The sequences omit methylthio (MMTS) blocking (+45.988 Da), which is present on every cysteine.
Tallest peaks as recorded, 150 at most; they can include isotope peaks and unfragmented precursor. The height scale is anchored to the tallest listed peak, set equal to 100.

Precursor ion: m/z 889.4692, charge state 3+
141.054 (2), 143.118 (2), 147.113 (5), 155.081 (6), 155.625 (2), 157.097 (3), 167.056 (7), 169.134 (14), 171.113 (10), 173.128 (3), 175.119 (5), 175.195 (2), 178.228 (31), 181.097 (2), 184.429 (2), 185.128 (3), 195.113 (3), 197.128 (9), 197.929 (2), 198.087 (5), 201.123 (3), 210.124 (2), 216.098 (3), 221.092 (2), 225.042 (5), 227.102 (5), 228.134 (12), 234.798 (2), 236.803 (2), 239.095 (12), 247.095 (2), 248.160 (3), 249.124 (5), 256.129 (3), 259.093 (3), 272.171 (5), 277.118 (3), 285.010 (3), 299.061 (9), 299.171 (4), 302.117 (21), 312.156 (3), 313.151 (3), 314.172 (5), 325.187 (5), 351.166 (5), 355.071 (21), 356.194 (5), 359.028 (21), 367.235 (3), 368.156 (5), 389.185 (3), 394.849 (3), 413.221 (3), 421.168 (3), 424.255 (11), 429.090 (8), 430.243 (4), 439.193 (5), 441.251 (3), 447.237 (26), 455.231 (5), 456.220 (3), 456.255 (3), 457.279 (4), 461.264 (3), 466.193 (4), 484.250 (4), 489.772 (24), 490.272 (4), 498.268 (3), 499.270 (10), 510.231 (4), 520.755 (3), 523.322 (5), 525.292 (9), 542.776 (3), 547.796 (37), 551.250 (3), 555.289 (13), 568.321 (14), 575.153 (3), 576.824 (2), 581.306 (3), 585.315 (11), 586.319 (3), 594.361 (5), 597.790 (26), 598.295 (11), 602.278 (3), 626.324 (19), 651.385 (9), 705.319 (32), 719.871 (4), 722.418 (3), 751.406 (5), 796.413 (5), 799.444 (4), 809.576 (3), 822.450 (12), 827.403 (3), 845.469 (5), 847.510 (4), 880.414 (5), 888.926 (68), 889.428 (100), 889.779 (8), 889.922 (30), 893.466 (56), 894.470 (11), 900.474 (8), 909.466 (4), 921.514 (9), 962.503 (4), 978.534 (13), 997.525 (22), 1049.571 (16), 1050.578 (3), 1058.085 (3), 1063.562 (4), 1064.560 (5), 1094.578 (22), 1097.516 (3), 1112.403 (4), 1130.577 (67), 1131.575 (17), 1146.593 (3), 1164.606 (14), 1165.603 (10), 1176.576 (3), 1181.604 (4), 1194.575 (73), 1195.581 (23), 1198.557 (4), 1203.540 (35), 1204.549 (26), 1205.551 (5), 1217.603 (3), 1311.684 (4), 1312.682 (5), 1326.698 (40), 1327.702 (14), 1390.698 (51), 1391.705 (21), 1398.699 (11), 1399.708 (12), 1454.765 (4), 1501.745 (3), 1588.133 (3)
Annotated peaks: 175.119 y1 | 272.171 y2 | 568.321 y5 | 796.413 y7 | 893.466 y8 | 447.237 y8²⁺ | 520.755 y9²⁺ | 1097.516 y10 | 1194.575 y11 | 597.790 y11²⁺ | 1390.698 y13 | 171.113 b2 | 299.171 b3 | 356.194 b4 | 484.250 b6 | 555.289 b7 | 626.324 b8 | 822.450 b10 | 921.514 b11 | 978.534 b12 | 1049.571 b13 | 1130.577 y11-CH4SO | 1326.698 y13-CH4SO | 1454.765 y14-CH4SO | 143.118 a2 | 456.255 a6 | 228.134 int VGA | 302.117 int PGM[Oxidation] | 325.187 int VQP | 367.235 int APVV | 424.255 int VQPV | 523.322 int PVVGAV | 598.295 y11²⁺ M+1 | 894.470 y8 M+1 | 1050.578 b13 M+1 | 1131.575 y11-CH4SO M+1 | 1195.581 y11 M+1 | 1327.702 y13-CH4SO M+1 | 1391.705 y13 M+1
Top hit: AVQGGAAAPVVGAVQPVPGM[Oxidation]PPMPQAPR
Estimated probability: 0.99
Close rivals: none found
Theoretical neutral mass: 2665.3832 Da | Intensity explained: 41% | Bonds covered: 19 of 27 | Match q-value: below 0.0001 | Protein: U1 small nuclear ribonucleoprotein A (Snrpa, Q62189) | Position in protein: 130-157 | Observed mass: 2665.386 Da | Order not fixed by the main ion series: A1-V2, G5-A6, P9-V10, V14-Q15, P16-V17, P22-M23, P24-A26

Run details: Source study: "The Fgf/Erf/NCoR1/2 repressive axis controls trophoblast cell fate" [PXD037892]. The material is from Mus musculus. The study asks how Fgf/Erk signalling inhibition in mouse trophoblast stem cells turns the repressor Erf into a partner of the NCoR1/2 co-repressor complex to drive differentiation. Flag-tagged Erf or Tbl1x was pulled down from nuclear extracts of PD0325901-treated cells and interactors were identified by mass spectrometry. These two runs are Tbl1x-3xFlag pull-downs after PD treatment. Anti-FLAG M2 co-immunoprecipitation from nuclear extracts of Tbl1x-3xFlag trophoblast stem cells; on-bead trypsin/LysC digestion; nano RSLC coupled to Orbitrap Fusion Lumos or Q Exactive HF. Sample conditions: strain: TSGFP trophoblast stem cell line; material: trophoblast stem cells; genotype: Tbl1x-3xFlag overexpression; treatment: PD0325901; dose: 3 µM; extract: anti-FLAG co-immunoprecipitation of nuclear extract, on-bead digest; method: Orbitrap Fusion Lumos. Cleaved with trypsin. Fragmentation method: HCD.